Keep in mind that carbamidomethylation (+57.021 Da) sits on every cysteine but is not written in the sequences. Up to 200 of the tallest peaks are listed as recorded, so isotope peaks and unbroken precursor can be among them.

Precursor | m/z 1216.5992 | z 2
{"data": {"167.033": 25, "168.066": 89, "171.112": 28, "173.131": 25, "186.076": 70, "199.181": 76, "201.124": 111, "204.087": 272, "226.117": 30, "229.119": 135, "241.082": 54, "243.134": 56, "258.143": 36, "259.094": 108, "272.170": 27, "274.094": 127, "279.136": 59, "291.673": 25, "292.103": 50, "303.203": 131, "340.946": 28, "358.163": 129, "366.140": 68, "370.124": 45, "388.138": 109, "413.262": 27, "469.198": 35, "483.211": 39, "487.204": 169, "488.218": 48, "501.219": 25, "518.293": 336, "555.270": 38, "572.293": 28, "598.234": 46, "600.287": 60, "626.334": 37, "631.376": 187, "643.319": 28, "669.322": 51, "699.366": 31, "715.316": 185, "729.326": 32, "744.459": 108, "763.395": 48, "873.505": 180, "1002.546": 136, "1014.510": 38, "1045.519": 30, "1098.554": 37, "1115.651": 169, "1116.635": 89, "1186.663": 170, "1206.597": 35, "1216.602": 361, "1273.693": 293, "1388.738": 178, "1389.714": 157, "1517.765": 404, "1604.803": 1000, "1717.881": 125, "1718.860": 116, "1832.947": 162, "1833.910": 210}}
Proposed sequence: VEEELDLSEDSALEELLSQGVK
Match probability: 99%
Next best: none in contention
Modified residues: none
Molecular formula: C103H170N24O43
Calculated monoisotopic mass: 2431.1854 Da
Bond coverage: 17 of 21
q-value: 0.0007
Identified fragments:
y3: 303.20
y5: 518.29
y6: 631.38
y7: 744.46
y8: 873.51
y9: 1002.55
y10: 1115.65
y11: 1186.66
y12: 1273.69
y13: 1388.74
y14: 1517.77
y15: 1604.80
y16: 1717.88
y17: 1832.95
b2: 229.12
b3: 358.16
b4: 487.20
b5: 600.29
b6: 715.32
b4-H2O: 469.20
a2: 201.12
a5: 572.29
p++: 1216.60
internal-EE-H2O: 241.08
internal-EL: 243.13
internal-EE: 259.09
internal-EEE-H2O: 370.12
internal-EEE: 388.14
internal-EEEL: 501.22

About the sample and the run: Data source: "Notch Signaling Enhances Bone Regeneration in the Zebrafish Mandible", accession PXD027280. The biological source of the sample is Danio rerio. The study asks how Notch signaling affects bone regeneration after mandibular injury in zebrafish, using pharmacological Notch inhibition and conditional transgenic Notch stimulation. Proteomics of the regenerating mandible tissue was used to examine how Notch shapes the metabolic landscape of the callus. Experimental condition: material: regenerating mandible tissue. Digestion protease: trypsin. Acquired on Q Exactive HF. Note that fragments of known charge are reported as if singly charged.